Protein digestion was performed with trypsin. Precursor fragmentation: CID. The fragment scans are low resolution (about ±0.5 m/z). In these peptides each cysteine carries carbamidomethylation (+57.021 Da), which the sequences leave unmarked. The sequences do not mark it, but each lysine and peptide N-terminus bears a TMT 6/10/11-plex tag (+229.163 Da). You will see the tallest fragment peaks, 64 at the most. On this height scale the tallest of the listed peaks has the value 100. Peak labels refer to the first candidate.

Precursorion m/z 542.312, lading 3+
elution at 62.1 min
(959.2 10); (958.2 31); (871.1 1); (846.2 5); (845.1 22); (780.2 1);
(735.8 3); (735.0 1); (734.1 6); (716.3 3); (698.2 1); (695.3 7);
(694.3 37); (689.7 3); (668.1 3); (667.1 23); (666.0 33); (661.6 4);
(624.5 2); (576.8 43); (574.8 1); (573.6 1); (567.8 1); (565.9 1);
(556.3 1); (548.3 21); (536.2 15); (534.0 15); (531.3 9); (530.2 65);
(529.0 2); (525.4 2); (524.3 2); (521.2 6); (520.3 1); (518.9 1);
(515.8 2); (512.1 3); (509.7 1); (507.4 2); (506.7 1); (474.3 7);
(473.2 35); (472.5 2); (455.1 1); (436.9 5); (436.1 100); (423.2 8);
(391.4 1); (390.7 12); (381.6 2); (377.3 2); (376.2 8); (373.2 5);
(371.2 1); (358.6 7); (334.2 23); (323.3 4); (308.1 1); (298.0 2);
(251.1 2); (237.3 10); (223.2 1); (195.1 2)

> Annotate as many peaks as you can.
237.3  y2++
334.2  y4++
358.6  b5++
376.2  y1
390.7  y5++
423.2  b6++
473.2  y2
474.3  y2 isotope
530.2  y3
531.3  y3 isotope
536.2  precursor-H2O+++
548.3  b8++ or b3
576.8  b9++
716.3  b5
845.1  b6
846.2  b6 isotope
958.2  b7
959.2  b7 isotope

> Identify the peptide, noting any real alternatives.
#1 FGNPAELHGPK [0.99]

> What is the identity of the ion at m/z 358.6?
For m/z 358.6, the assignment is b5++: the first 5 residues (FGNPA), charge 2+.

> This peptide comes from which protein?
RalBP1-associated Eps domain-containing protein 2 (Reps2, Q80XA6), residues 137 to 147.

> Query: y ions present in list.
y1, y2, y3, y4 and y5.

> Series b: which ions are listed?
b5, b6, b7 and b9.